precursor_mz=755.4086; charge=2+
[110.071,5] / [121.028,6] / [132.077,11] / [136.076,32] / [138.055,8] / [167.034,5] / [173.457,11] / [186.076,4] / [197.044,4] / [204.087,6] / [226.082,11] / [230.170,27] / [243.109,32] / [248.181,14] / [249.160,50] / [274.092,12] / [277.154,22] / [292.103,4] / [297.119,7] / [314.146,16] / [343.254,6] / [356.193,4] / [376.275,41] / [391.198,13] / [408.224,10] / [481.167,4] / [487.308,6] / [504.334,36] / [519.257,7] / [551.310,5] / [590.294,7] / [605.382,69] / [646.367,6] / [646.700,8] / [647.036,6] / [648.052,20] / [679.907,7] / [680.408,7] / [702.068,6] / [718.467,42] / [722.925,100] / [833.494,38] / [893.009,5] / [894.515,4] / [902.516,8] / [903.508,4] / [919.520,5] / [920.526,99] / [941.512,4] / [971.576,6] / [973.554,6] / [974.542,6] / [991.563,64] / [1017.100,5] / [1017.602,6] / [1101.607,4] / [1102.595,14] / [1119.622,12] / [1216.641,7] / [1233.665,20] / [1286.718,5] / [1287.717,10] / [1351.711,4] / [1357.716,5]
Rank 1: YINQASDLTQK[TMT6plex] (confidence 0.99)
Elemental formula: C63[13C]4H109N16[15N]O22
Theoretical neutral mass: 1508.8038 Da
Mass error: -0.7 ppm
Bonds covered: 9 of 10
From protein: Cilia- and flagella-associated protein 58 (CFAP58, Q5T655)
Location: 445-455
Residues the ladder does not order: Y1-I2
Ions assigned: 920.53 (y6), 605.38 (y3), 991.56 (y7), 249.16 (a2), 718.47 (y4), 376.28 (y1), 833.49 (y5), 504.33 (y2), 243.11 (int(NQ)), 136.08 (immonium Y), 230.17 (tag ion), 277.15 (b2), 1233.67 (y9), 314.15 (int(NQA)), 1102.60 (y8-17), 391.20 (b3), 1119.62 (y8), 902.52 (y6-18), 519.26 (b4), 1216.64 (y9-17), 590.29 (b5), 973.55 (y7-18), 487.31 (y2-17), 974.54 (y7-17), 551.31 (y8-18(2+)), 356.19 (int(INQ)), 1101.61 (y8-18)

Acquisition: The sample under study is from Homo sapiens. Recorded for this sample: material: sperm from semen; clinical group: normal. The protease used was trypsin. The mass spectrometer used was Orbitrap Fusion, with HCD as the fragmentation method.